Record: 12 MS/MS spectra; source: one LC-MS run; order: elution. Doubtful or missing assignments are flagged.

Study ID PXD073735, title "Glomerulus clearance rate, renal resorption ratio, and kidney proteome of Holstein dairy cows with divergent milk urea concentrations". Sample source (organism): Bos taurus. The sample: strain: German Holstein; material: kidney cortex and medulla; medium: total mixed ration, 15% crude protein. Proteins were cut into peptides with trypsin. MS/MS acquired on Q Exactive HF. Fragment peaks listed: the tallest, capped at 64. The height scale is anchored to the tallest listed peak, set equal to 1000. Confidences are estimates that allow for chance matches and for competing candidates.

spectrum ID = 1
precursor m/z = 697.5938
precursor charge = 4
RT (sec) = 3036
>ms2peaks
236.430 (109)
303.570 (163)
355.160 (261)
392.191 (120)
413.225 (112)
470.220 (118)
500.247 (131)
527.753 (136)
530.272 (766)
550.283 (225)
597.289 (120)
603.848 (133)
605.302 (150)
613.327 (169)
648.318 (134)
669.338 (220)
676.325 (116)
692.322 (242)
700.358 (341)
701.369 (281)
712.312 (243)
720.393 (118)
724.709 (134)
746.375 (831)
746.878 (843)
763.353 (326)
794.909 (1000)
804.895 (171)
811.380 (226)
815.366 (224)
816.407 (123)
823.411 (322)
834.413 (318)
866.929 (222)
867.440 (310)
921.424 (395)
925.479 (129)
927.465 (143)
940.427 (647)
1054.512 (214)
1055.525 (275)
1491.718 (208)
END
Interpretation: NM[Oxidation]HVVDVELSGPPGPTGQSFAVHTHR picked at isotope +2
Confidence: 0.85
Interpreted peaks: 413.225 = y3; 530.272 = y15 3+; 550.283 = y4; 597.289 = b5; 669.338 = y12 2+; 712.312 = b6; 720.393 = y6; 746.375 = y14 2+; 746.878 = y14 2+ 13C; 794.909 = y15 2+; 811.380 = b7; 823.411 = y16 2+; 866.929 = y17 2+; 940.427 = b8; 1491.718 = y14

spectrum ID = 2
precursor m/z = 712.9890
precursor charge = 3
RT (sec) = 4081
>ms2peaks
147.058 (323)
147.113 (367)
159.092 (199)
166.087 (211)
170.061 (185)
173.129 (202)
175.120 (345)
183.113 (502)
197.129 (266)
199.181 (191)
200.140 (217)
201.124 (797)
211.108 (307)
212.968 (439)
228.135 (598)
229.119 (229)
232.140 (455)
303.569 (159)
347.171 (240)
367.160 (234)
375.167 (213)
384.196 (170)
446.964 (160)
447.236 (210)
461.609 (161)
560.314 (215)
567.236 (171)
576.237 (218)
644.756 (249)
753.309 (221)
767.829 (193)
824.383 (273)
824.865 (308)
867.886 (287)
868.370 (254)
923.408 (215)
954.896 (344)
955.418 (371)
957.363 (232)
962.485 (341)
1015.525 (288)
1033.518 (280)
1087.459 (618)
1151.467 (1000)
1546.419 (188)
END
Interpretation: LNC[Propionamide]SLFVHPWDM[Oxidation]QMDGR picked at isotope +1
Confidence: 0.65
Other possibilities: LNC[Propionamide]SLFVHPWDMQM[Oxidation]DGR picked at isotope +1 - 0.30
The site of the modification is ambiguous.
Interpreted peaks for the first candidate: 159.092 = imm(W); 175.120 = y1; 200.140 = a2; 211.108 = b2-NH3; 228.135 = b2; 232.140 = y2; 347.171 = y3; 375.167 = internal C[Propionamide]SL; 567.236 = y9-H2O 2+; 576.237 = y9 2+; 644.756 = y10 2+; 753.309 = y6; 767.829 = y12 2+; 824.383 = y13 2+; 867.886 = y14 2+; 954.896 = y15 2+; 1087.459 = y9-CH4SO; 1151.467 = y9

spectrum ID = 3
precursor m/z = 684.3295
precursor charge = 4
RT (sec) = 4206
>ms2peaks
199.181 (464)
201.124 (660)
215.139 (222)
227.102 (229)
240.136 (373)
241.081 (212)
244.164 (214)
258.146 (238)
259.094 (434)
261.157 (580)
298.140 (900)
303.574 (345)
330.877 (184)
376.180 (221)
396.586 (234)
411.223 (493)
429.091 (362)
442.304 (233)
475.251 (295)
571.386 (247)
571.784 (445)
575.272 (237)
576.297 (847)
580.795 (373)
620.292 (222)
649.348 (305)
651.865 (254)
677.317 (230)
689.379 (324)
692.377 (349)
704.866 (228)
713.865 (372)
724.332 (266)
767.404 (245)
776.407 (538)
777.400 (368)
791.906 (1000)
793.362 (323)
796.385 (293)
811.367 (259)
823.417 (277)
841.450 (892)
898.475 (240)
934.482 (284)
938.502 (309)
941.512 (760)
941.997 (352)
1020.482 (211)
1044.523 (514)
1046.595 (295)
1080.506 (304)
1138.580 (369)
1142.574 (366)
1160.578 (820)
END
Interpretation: LIDDYGVEEEPAELPEGTSLTVDNK picked at isotope +1
Confidence: 0.90
Interpreted peaks: 199.181 = a2; 261.157 = y2; 298.140 = internal EPA; 376.180 = y3; 411.223 = internal PAEL; 475.251 = y4; 571.784 = y11-H2O 2+; 576.297 = y5; 580.795 = y11 2+; 620.292 = b5; 677.317 = b6; 689.379 = y6; 776.407 = y7; 777.400 = y15-NH3 2+; 934.482 = y9; 1020.482 = y19-NH3 2+; 1142.574 = y11-H2O; 1160.578 = y11

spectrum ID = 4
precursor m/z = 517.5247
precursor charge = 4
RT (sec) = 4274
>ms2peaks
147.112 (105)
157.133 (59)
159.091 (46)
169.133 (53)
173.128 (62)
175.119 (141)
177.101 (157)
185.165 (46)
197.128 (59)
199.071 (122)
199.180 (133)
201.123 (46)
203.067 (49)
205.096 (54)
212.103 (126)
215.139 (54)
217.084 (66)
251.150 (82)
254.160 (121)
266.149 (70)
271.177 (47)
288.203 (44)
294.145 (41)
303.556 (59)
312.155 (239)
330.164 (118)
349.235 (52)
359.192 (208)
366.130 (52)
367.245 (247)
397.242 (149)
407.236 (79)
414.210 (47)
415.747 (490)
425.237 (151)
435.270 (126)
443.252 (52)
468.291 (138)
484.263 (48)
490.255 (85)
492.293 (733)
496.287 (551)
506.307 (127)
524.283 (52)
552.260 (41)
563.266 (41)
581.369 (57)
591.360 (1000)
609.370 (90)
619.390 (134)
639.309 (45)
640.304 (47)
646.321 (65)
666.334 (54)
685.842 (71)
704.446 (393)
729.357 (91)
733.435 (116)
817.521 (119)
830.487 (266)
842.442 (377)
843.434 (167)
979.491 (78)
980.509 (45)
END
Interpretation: RPIELSDYIHPVC[Propionamide]LPDK picked at isotope +1
Confidence: 0.99
Interpreted peaks: 147.112 = y1; 175.119 = b3-H2O 2+; 254.160 = b2; 312.155 = internal ELS-H2O; 330.164 = internal ELS; 349.235 = b3-H2O; 359.192 = y3; 366.130 = internal SDY; 367.245 = b3; 414.210 = internal YIH; 443.252 = internal IELS; 468.291 = a4; 490.255 = y8 2+; 496.287 = b4; 591.360 = b5-H2O; 609.370 = b5; 646.321 = y5; 685.842 = y11 2+; 729.357 = y12 2+; 842.442 = y7

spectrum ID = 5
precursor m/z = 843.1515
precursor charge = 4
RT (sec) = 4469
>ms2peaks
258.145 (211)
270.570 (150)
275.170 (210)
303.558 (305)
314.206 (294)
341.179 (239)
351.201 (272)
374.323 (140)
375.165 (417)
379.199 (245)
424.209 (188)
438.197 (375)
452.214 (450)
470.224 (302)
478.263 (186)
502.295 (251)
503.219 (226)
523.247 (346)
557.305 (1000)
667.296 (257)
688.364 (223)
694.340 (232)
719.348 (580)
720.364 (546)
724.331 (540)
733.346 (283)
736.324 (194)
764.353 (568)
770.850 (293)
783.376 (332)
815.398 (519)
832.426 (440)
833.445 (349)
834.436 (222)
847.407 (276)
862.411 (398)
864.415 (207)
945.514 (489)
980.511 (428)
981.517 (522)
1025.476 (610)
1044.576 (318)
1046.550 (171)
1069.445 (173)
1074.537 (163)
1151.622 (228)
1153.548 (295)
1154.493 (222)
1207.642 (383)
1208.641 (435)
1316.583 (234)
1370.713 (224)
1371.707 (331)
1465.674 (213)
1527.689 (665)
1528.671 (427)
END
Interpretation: EGPIVIHTDEASSEVLYPNYQYC[Propionamide]WNLQK picked at isotope +2
Confidence: 0.85
Other possibilities: EGPIVIHTDEASSEVLYPN[Deamidated]YQYC[Propionamide]WNLQK picked at isotope +1 - 0.05
The 1 Da shift has two readings: isotope or deamidation.
Interpreted peaks for the first candidate: 258.145 = y2-NH3; 275.170 = y2; 375.165 = internal YPN; 379.199 = b4-H2O; 478.263 = b5-H2O; 502.295 = y4; 503.219 = internal PNYQ; 688.364 = y5; 724.331 = b14-H2O 2+; 733.346 = b14 2+; 764.353 = y11 2+; 862.411 = y6; 1025.476 = y7; 1153.548 = y8; 1316.583 = y9; 1465.674 = b14; 1527.689 = y11

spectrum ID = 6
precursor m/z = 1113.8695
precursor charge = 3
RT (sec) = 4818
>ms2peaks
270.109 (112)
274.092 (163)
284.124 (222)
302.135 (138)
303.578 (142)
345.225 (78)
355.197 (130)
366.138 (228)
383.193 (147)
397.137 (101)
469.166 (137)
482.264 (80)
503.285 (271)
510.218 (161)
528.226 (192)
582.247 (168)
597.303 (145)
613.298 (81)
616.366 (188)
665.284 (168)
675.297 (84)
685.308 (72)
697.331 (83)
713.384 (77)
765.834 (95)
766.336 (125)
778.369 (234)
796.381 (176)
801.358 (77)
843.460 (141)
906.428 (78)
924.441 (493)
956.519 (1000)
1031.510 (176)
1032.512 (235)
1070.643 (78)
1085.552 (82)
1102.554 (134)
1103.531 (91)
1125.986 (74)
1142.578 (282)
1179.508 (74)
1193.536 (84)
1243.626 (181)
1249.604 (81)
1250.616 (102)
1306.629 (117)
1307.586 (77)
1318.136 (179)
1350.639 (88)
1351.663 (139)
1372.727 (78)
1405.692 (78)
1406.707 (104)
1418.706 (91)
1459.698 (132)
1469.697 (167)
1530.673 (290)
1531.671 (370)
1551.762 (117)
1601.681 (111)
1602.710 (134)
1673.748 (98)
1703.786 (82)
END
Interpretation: VDSVTGGSPLSIQFYLAAPQGAC[Propionamide]YGADHDLGR picked at isotope +3
Confidence: 0.30
Other possibilities: VDSVTGGSPLSIQFYLAAPQ[Deamidated]GAC[Propionamide]YGADHDLGR picked at isotope +2 - 0.15; VDSVTGGSPLSIQ[Deamidated]FYLAAPQGAC[Propionamide]YGADHDLGR picked at isotope +2 - 0.10
The 1 Da shift has two readings: isotope or deamidation.
Interpreted peaks for the first candidate: 284.124 = b3-H2O; 302.135 = b3; 345.225 = y3; 383.193 = b4-H2O; 597.303 = y5; 685.308 = b8-H2O; 765.834 = y14 2+; 766.336 = y7-NH3; 801.358 = y15 2+; 1103.531 = y20-H2O 2+; 1459.698 = y28-H2O 2+; 1530.673 = y14; 1531.671 = y14 13C; 1551.762 = b15; 1601.681 = y15

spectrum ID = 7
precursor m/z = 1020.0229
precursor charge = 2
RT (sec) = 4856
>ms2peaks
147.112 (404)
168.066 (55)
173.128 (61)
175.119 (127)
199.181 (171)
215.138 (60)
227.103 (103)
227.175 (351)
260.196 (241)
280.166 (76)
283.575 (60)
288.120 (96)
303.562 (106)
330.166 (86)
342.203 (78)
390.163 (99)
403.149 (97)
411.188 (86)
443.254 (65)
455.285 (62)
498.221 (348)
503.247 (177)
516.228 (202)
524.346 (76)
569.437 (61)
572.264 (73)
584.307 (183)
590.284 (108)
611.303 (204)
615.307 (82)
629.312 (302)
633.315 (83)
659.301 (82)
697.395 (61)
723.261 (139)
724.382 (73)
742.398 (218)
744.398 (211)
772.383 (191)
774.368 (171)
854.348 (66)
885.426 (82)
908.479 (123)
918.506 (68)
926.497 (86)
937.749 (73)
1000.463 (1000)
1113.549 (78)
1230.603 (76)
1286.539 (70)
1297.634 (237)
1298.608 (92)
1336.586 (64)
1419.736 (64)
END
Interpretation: ILIDTGEPSIPEYISC[Trioxidation]LK
Confidence: 0.90
Interpreted peaks: 147.112 = y1; 199.181 = a2; 227.103 = internal EP; 227.175 = b2; 260.196 = y2; 288.120 = internal TGE; 330.166 = internal IDT; 342.203 = internal LID; 390.163 = internal PEY; 411.188 = y3; 455.285 = b4; 498.221 = y4; 503.247 = internal IPEY; 590.284 = internal PEYIS; 611.303 = y5; 724.382 = b7-H2O; 742.398 = b7; 774.368 = y6; 908.479 = b9-H2O; 1000.463 = y8; 1113.549 = y9; 1297.634 = y11

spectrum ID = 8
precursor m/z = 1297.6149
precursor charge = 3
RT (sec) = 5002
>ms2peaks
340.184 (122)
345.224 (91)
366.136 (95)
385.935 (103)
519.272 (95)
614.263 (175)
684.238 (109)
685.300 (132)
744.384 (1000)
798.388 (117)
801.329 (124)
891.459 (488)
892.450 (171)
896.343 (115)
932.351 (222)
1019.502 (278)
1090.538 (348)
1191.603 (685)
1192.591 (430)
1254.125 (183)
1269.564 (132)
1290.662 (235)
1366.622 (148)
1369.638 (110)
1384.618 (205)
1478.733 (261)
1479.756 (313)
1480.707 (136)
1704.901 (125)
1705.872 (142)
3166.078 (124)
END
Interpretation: VTEDENDEPIEIPSEDDGTVLLSTVTAQFPGAC[Propionamide]GLR picked at isotope +2
Confidence: 0.90
Interpreted peaks: 345.224 = y3; 519.272 = y4; 744.384 = y7; 891.459 = y8; 932.351 = b8; 1019.502 = y9; 1090.538 = y10; 1191.603 = y11; 1290.662 = y12; 1366.622 = b12-H2O; 1384.618 = b12; 1478.733 = y14; 1704.901 = y16

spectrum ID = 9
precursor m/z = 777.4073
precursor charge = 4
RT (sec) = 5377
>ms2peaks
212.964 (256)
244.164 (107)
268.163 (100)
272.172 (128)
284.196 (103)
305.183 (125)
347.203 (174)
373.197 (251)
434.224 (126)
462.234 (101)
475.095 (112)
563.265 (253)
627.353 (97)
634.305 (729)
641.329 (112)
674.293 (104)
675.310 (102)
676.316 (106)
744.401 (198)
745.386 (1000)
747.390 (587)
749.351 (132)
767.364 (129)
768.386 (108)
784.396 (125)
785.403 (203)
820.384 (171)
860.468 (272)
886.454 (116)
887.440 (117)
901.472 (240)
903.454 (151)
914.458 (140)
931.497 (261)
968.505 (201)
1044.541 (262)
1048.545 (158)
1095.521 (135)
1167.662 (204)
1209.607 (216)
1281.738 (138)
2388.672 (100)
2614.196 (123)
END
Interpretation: AEGLWNLFLPAVSGLTQVDYALIAEETGK picked at isotope +1
Confidence: 0.85
Other possibilities: AEGLWNLFLPAVSGLTQ[Deamidated]VDYALIAEETGK - 0.05
The 1 Da shift has two readings: isotope or deamidation.
Interpreted peaks for the first candidate: 268.163 = internal PAV; 305.183 = y3; 434.224 = y4; 563.265 = y5; 634.305 = y6; 747.390 = y7; 767.364 = b7-NH3; 784.396 = b7; 785.403 = b7 13C; 860.468 = y8; 914.458 = b8-NH3; 931.497 = y9; 1044.541 = b9; 1209.607 = y11

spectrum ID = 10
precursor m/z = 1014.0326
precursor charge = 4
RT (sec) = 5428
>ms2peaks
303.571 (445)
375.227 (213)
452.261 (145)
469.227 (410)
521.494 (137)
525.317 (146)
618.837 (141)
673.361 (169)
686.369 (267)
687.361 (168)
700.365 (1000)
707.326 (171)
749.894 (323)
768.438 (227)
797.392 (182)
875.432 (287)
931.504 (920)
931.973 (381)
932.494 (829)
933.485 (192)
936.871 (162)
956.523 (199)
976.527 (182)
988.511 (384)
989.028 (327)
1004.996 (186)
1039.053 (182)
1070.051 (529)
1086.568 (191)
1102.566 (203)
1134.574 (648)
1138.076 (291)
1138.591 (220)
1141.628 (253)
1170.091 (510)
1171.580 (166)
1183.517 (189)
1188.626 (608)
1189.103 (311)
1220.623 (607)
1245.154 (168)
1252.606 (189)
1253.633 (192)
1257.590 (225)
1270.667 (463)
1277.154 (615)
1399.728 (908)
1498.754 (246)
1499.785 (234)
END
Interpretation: IAGILHYYPLEEVLTAEYLLEEFRPDLIEM[Oxidation]VLDK picked at isotope +2
Confidence: 0.90
Interpreted peaks: 375.227 = y3; 469.227 = internal PLEE; 686.369 = y6-CH4SO; 700.365 = b12 2+; 749.894 = b13 2+; 768.438 = b7; 875.432 = y14 2+; 931.504 = b8; 931.973 = y15 2+; 956.523 = y16-CH4SO 2+; 976.527 = y8; 988.511 = y16 2+; 1070.051 = y17 2+; 1102.566 = y18-CH4SO 2+; 1134.574 = y18 2+; 1141.628 = b10; 1170.091 = y19 2+; 1171.580 = y10-NH3; 1188.626 = y10; 1220.623 = y20 2+; 1245.154 = y21-CH4SO 2+; 1270.667 = b11; 1277.154 = y21 2+; 1399.728 = b12

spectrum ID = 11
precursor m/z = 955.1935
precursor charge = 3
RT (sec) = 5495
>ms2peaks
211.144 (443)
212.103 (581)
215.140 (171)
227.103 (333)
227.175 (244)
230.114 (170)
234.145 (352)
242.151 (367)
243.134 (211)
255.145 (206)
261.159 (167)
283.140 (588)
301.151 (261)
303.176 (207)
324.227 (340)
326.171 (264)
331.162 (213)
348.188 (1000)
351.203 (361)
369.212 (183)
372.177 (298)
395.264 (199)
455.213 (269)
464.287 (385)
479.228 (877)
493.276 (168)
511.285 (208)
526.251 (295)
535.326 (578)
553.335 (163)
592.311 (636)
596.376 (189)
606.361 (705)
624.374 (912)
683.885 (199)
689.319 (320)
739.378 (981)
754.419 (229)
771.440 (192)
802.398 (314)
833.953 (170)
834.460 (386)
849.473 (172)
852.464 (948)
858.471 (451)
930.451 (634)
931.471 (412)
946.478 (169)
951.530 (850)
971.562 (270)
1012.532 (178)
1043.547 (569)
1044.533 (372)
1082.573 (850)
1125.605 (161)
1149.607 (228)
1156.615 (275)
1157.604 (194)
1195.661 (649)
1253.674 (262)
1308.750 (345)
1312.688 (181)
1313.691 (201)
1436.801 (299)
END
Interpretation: AASAPLLPEVEAYLQLLMVIFLMNSK picked at isotope +2
Confidence: 0.99
Interpreted peaks: 211.144 = internal PL; 212.103 = b3-H2O; 227.103 = internal PE; 227.175 = internal LL; 230.114 = b3; 234.145 = y2; 242.151 = internal LQ; 261.159 = internal IF; 283.140 = b4-H2O; 301.151 = b4; 324.227 = internal PLL; 326.171 = internal PEV; 331.162 = y3-NH3; 348.188 = y3; 369.212 = internal SAPL; 395.264 = internal APLL; 455.213 = internal PEVE; 479.228 = y4; 493.276 = b6-H2O; 511.285 = b6; 526.251 = internal PEVEA; 592.311 = y5; 596.376 = a7; 606.361 = b7-H2O; 624.374 = b7; 739.378 = y6; 834.460 = y7-H2O; 852.464 = y7; 951.530 = y8; 1082.573 = y9; 1149.607 = b12; 1195.661 = y10; 1308.750 = y11; 1312.688 = b13; 1313.691 = b13 13C; 1436.801 = y12

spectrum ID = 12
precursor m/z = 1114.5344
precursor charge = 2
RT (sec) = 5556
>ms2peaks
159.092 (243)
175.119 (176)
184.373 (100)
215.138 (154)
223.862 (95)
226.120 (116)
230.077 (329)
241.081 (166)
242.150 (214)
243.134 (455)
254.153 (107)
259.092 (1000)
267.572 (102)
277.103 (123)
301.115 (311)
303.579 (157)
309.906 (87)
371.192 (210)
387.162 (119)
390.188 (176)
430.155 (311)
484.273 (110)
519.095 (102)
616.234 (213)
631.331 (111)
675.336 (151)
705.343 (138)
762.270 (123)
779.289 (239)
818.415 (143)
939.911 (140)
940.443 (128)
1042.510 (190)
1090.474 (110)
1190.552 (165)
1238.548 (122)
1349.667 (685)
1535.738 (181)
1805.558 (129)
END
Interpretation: DNAEWYITDFVELLGALEE picked at isotope +1
Confidence: 0.90
Interpreted peaks: 159.092 = imm(W); 215.138 = internal IT; 230.077 = b2; 242.150 = internal LGA; 243.134 = internal EL; 259.092 = y2-H2O; 277.103 = y2; 301.115 = b3; 371.192 = internal GALE; 390.188 = y3; 430.155 = b4; 616.234 = b5; 631.331 = y6; 762.270 = b6-NH3; 779.289 = b6